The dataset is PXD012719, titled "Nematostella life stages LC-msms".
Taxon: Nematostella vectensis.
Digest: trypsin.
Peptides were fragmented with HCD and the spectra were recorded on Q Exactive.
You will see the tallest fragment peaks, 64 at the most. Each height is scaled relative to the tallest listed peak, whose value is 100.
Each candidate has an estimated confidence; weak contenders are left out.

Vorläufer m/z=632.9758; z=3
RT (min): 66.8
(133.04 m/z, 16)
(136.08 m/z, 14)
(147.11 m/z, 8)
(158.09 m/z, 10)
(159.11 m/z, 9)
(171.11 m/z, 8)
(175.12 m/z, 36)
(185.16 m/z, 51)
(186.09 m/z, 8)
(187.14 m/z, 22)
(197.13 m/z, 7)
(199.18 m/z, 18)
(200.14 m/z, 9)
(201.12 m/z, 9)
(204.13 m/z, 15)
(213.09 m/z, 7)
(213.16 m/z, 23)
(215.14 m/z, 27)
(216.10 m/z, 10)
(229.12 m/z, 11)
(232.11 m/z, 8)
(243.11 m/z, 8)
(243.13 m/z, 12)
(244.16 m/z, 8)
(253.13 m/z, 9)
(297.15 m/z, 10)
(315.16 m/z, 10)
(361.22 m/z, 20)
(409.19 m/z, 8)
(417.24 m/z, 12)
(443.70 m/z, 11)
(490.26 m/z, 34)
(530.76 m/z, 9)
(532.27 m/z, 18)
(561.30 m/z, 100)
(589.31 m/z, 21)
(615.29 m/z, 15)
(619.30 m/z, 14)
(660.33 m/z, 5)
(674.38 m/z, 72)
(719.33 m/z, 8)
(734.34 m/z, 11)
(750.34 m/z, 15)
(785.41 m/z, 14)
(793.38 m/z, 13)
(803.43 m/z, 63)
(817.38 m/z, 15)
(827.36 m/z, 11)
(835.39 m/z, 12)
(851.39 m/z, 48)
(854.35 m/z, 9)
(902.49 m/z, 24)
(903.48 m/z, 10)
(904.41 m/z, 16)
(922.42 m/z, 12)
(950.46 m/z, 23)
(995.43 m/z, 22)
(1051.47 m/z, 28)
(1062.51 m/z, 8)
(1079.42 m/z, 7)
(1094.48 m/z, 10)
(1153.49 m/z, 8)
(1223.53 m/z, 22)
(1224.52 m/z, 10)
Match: KFSNQETC(+57.02)VEIAESVR [0.99]
PTMs: carbamidomethylation on C8
Error: +0.4 ppm
Explained intensity: 49%
Backbone bonds with an ion: 9 of 15
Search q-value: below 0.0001
Taxon: Nematostella vectensis
Precursor neutral mass: 1895.906 Da
Explained peaks:
- y(1), 175.12
- y(3), 361.22
- y(4), 490.26
- y(5), 561.30
- y(6), 674.38
- y(7), 803.43
- y(8), 902.49
- b(6), 734.34
- b(7), 835.39
- b(8), 995.43
- b(9), 1094.48
- b(10), 1223.53
- y(1)-NH3, 158.09
- y(7)-H2O, 785.41
- b(7)-H2O, 817.38
- b(7)-H2O++, 409.19
- internal VE-CO, 201.12
- internal EI-CO, 215.14
- internal VE, 229.12
- internal NQ, 243.11
- internal EI, 243.13
- immonium C(cam), 133.04